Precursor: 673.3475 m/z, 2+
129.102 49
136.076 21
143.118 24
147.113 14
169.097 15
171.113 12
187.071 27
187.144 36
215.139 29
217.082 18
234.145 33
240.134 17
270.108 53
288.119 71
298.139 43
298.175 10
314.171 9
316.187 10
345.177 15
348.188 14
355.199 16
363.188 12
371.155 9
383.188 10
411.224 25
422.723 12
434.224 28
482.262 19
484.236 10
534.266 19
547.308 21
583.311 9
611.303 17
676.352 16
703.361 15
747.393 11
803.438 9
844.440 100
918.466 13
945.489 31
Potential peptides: {"ADTLTPAELAESK": "99%"}
Mods: none | Formula: C57H96N14O23 | Calculated monoisotopic mass: 1344.6773 Da | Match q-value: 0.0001 | From protein: Neuronal-specific septin-3 (NCU02464, Q7RW14) | Protein positions: 170-182 | Measured neutral mass: 1344.680 Da | Order not fixed by the main ion series: A1-D2
Peak assignments:
844.440 → y(8)
288.119 → b(3)
270.108 → b(3)-H2O
129.102 → y(1)-H2O
298.139 → PAE internal
187.144 → TL-CO internal
234.145 → y(2)
945.489 → y(9)
215.139 → TL internal
434.224 → y(4)
187.071 → b(2)
411.224 → PAEL internal
547.308 → y(5)
482.262 → PAELA internal
217.082 → DT internal
611.303 → PAELAE internal
676.352 → y(6)
345.177 → y(3)-H2O
169.097 → PA internal
147.113 → y(1)
422.723 → y(8)²⁺
363.188 → y(3)
747.393 → y(7)
383.188 → b(4)-H2O
484.236 → b(5)-H2O
298.175 → TLT-H2O internal
316.187 → TLT internal
314.171 → AEL internal

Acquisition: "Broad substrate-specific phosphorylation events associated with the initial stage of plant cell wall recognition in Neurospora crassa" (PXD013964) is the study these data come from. Source organism: Neurospora crassa. Sample conditions: strain: FGSC 2489; genotype: wild type; medium: Vogel's salts, pre-grown on 2% sucrose; treatment: glucomannodextrins; dose: 2 mM; time: 2 minute. Protease for the digest: trypsin. Source instrument: Q Exactive.